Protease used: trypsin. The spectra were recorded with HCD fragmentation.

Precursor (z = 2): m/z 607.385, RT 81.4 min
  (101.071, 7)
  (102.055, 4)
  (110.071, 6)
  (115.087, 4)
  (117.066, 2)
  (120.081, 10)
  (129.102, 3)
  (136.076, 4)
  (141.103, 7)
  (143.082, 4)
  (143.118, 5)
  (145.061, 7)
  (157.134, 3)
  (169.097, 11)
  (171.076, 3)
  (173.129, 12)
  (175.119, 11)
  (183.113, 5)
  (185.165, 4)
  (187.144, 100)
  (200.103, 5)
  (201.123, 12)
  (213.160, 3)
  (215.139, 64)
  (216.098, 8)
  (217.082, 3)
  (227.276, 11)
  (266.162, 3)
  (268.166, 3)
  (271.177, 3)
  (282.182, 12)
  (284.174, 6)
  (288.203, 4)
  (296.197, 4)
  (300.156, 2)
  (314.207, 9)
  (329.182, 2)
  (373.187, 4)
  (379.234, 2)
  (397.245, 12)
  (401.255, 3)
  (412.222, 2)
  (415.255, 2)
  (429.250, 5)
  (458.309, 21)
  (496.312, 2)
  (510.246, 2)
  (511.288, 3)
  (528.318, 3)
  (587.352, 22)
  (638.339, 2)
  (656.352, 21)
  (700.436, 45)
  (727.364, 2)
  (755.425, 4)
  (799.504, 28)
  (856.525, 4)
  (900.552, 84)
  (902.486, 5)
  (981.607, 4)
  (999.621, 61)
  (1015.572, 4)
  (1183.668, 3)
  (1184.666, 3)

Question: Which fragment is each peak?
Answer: 175.119 y1 | 288.203 y2 | 458.309 y4 | 587.352 y5 | 700.436 y6 | 799.504 y7 | 900.552 y8 | 999.621 y9 | 215.139 b2 | 314.207 b3 | 415.255 b4 | 271.177 y2-NH3 | 981.607 y9-H2O | 296.197 b3-H2O | 397.245 b4-H2O | 496.312 b5-H2O | 187.144 a2 | 173.129 int. VT-CO | 183.113 int. VT-H2O | 185.165 int. LV-CO | 201.123 int. VT | 213.160 int. LV | 300.156 int. LEG | 102.055 imm. E

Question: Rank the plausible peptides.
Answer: TLVTVLEGLLR
P(correct): 0.90

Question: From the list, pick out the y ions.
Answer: y1, y2, y4, y5, y6, y7, y8 and y9.

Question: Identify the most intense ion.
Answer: That peak, m/z 187.144, is a2: the first 2 residues (TL), charge 1+, minus CO.

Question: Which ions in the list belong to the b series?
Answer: b2, b3 and b4.

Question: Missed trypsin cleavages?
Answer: No missed cleavages.